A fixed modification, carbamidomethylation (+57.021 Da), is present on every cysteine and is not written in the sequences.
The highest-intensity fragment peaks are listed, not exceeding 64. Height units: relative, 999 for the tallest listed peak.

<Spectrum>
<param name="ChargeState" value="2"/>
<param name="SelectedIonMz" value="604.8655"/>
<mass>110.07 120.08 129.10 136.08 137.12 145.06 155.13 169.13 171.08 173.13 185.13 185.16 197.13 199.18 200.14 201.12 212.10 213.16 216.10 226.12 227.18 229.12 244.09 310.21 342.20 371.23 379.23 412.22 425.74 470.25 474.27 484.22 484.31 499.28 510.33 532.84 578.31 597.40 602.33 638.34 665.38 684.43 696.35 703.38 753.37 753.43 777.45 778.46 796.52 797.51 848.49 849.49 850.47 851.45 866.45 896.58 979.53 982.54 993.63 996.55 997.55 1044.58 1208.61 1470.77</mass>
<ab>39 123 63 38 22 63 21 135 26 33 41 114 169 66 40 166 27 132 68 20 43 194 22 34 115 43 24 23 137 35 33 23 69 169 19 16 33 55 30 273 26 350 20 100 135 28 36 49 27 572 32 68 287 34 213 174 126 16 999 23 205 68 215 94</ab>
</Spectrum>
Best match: SGAPVLSLLSVR(+10.01)
How sure: 0.99
Alternative assignments: -
Modifications: a heavy SILAC label on R12 | Error: +0.0 ppm | Share of listed intensity explained: 38% | Backbone bonds with an ion: 9 of 11 | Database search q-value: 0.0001 | Taxon: Homo sapiens | Observed mass: 1207.716 Da | Residues whose order the peaks leave open: S1-G2, S10-V11
Ion assignments: 993.63: y9, 797.51: y7, 684.43: y6, 896.58: y8, 484.31: y4, 216.10: b3, 145.06: b2, 597.40: y5, 371.23: y3, 185.13: y1, 310.21: int(PVL), 412.22: b5, 226.12: int(GAP), 532.84: y10^2

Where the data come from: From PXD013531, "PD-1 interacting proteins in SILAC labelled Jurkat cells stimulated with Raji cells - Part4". The sample originates from Homo sapiens. Jurkat-PD-1-OST cells mixed with SILAC heavy (Lys8/Arg10) Raji cells plus SEE, lysed in n-dodecyl-β-maltoside, Strep-Tactin affinity purification, trypsin digestion; Orbitrap Fusion Lumos HCD data-dependent acquisition. Experimental condition: strain: Jurkat T cells with heavy-labelled Raji B cells; material: PD-1-OST affinity-purified complexes from cell lysate; extract: Strep-Tactin affinity purification. For digestion, trypsin was used. Run on Orbitrap Fusion Lumos. The software merged each recognised isotope cluster into one peak at charge 1.